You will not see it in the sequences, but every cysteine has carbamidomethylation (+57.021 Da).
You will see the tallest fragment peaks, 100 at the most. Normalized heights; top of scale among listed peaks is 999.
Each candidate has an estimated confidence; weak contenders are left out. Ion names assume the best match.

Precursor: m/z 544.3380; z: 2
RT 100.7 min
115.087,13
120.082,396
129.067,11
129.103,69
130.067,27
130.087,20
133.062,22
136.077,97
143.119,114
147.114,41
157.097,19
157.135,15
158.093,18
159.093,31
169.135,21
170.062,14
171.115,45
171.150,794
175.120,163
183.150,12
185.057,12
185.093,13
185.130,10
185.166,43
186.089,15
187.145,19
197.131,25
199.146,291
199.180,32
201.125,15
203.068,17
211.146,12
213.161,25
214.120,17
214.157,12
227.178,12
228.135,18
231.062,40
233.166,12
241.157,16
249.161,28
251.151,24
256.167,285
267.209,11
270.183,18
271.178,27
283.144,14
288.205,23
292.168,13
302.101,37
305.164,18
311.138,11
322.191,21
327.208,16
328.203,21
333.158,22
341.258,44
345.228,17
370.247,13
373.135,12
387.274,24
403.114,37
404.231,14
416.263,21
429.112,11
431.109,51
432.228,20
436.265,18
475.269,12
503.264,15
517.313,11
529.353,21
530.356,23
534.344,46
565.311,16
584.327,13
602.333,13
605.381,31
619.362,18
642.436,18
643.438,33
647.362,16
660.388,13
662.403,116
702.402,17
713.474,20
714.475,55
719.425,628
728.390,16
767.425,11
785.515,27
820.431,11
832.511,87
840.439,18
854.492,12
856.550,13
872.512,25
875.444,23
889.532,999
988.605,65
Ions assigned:
ion	m/z
y1	175.120
y2	288.205
y3	387.274
y4	534.344
y5	605.381
y6	662.403
y7	719.425
y8	832.511
y9	889.532
y10	988.605
b2	199.146
b3	256.167
y1-NH3	158.093
y2-NH3	271.178
y3-NH3	370.247
y4-NH3	517.313
y7-NH3	702.402
y9-NH3	872.512
a2	171.150
int. GA	129.067
int. VG-CO	129.103
int. GL-CO	143.119
int. VG	157.097
int. GL	171.115
int. VL-CO	185.166
int. GGA	186.089
int. VL	213.161
int. GLG	228.135
int. VGL	270.183
int. VGLG	327.208
int. GGAF	333.158
immonium F	120.082
Potential peptides:
#1 VVGLGGAFVLR (99%)
Modifications: none
Formula: C51H86N14O12
Theoretical neutral mass: 1086.6550 Da
Precursor mass error: +6.0 ppm
Explained intensity: 76%
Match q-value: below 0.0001
Source protein: DUF1907 domain-containing protein (101745847, A0A8R2QUA0)
Position in protein: 235-245
Organism: Bombyx mori
Measured neutral mass: 1086.661 Da

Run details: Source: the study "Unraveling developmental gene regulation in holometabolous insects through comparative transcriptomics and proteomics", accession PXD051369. Species: Bombyx mori. The sample: material: whole animal; time: egg, freshly laid (white); stage: egg. Protease used: trypsin. Spectra were recorded on Orbitrap Exploris 480 using HCD fragmentation.